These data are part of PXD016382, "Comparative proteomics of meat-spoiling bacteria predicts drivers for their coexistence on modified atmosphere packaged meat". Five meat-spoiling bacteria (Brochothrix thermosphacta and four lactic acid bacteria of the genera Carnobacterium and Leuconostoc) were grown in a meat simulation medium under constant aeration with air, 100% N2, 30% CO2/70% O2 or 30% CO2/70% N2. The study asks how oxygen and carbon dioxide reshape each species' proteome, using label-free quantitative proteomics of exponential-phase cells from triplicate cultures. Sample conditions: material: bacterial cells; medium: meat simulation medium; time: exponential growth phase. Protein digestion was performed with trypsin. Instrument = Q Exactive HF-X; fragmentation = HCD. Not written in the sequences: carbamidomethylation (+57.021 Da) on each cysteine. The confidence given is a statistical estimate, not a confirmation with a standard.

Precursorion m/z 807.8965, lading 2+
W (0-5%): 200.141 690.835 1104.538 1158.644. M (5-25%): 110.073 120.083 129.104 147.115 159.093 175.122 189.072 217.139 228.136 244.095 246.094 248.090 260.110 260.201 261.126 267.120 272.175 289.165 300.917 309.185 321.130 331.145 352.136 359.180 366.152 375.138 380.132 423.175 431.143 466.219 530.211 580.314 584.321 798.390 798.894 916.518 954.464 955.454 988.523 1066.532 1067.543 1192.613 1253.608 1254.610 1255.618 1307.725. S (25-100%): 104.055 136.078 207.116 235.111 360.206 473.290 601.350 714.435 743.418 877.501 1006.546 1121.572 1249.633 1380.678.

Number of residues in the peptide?
14 residues in total.

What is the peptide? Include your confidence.
AYMGADEYLQLANR
Match confidence: confident, 99%

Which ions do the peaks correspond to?
y(1) (175.122); y(2) (289.165); y(3) (360.206); y(4) (473.290); y(5) (601.350); y(6) (714.435); y(7) (877.501); y(8) (1006.546); y(9) (1121.572); y(10) (1192.613); y(11) (1249.633); y(12) (1380.678); b(2) (235.111); b(3) (366.152); b(4) (423.175); y(5)-NH3 (584.321); y(9)-NH3 (1104.538); a(2) (207.116); parent-H2O(2+) (798.894); MG internal (189.072); GAD internal (244.095); MGA internal (260.110); YMG internal (352.136); MGAD internal (375.138); immonium M (104.055); immonium Y (136.078)

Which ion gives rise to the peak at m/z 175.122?
The signal at m/z 175.122 is annotated y(1): the last residue (R), charge 1+.

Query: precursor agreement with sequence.
The m/z should be 807.8827 in theory, so the error is +17.1 ppm.

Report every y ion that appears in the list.
y1, y2, y3, y4, y5, y6, y7, y8, y9, y10, y11 and y12.